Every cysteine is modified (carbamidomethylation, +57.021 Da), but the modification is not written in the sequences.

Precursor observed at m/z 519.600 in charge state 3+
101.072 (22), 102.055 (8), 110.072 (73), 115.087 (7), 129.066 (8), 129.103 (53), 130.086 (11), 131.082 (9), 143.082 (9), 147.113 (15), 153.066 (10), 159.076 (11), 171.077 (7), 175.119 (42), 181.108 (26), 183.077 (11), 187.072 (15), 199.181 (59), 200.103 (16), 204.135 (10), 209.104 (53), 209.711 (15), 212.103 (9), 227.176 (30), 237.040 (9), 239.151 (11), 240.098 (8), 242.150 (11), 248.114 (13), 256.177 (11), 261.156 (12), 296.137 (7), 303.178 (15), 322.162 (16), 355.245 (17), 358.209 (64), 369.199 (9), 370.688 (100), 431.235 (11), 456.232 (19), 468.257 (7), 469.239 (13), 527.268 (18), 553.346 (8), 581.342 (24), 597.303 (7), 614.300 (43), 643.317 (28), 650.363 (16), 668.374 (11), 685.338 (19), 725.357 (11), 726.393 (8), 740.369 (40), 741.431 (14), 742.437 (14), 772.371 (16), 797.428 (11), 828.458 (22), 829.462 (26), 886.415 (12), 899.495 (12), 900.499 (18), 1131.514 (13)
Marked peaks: {"y1+ +R": 175.12, "y3+ +GH": 369.20, "y4+ +S": 456.23, "y5+ +A": 527.27, "y6+ +S": 614.30, "y7+ +A": 685.34, "y8+ +S": 772.37, "y9+ +N": 886.42, "y12+ +SSA": 1131.51, "b2+ +LL": 227.18, "a2+": 199.18, "Q immonium": 101.07, "H immonium": 110.07}
Leading candidate: LLAQSSANSASASGHR
Probability correct: 99%
Other possibilities: none
Mods: none; Formula: C62H105N23O24; Calculated monoisotopic mass: 1555.7703 Da; Share of listed intensity explained: 29%; Bond coverage: 10 of 15
Probably mixed in: VRVPESM[+15.9949]QQQPGGK/3 at m/z 519.60, with y1+ 147.11, y2+ 204.14, b2+ 256.18, y3+ 261.16, b3+ 355.25, y4+ 358.21, b5+ 581.34, b6+ 668.37

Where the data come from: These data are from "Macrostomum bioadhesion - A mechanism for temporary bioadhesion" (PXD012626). Sample origin: Macrostomum lignano. Sample details: strain: DV1. Digestion of the proteins employed trypsin. Spectra were acquired by HCD fragmentation; the instrument was Q Exactive.